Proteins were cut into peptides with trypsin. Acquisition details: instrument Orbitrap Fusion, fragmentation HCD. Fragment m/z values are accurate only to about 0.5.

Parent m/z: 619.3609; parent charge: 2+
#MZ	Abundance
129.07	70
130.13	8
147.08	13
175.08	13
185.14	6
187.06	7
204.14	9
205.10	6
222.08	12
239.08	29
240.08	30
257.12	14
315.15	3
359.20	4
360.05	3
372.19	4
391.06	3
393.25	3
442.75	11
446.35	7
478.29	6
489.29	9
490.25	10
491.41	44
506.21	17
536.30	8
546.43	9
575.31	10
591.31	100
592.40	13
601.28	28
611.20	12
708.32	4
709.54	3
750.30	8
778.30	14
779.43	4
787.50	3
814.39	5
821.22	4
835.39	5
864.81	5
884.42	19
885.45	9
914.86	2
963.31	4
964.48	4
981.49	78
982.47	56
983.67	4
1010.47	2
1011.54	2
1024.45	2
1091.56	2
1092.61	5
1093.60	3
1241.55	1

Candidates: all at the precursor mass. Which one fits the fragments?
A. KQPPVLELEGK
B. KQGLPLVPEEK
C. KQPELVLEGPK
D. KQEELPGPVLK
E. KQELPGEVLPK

Candidate A: KQPPVLELEGK. The b and y ions that match come to 12 for A, 7 for B, 8 for C, 9 for D and 6 for E.

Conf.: very strong, 99%
Peaks accounted for:
- y1, 147.08
- y2, 204.14
- y4, 446.35
- y5, 575.31
- y7, 787.50
- y8, 884.42
- y8++, 442.75
- y9, 981.49
- y9++, 491.41
- b2, 257.12
- y1-H2O, 129.07
- y2-NH3, 187.06
- y3-H2O, 315.15
- y9-NH3, 964.48
- y10-NH3, 1092.61
- b2-H2O, 239.08
- b2-NH3, 240.08
- b10++ or y10-H2O++, 546.43
- y8 isotope, 885.45
- y9 isotope, 982.47
- y10-NH3 isotope, 1093.60